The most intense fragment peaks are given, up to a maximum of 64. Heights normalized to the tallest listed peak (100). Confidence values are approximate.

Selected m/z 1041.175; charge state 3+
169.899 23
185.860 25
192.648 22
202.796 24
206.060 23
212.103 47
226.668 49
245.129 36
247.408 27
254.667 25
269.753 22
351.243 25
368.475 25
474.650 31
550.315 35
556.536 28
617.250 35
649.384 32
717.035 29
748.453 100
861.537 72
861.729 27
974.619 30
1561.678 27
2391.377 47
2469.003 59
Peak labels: b3 +(tmtpro)-GTS at 550.315, b4 +V at 649.384, b5 +V at 748.453, b6 +L at 861.537, b7 +I at 974.619
Putative peptide: (tmtpro)-GTSVVLIC(mmts)PQDGMEAIPNPFIQQQDA [60%]

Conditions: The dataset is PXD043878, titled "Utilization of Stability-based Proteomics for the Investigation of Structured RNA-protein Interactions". The sample under study is from Homo sapiens. The sample: strain: LNCaP; material: nuclear lysate. The digesting enzyme was trypsin. MS2 spectra: HCD, acquired on Orbitrap Exploris 480.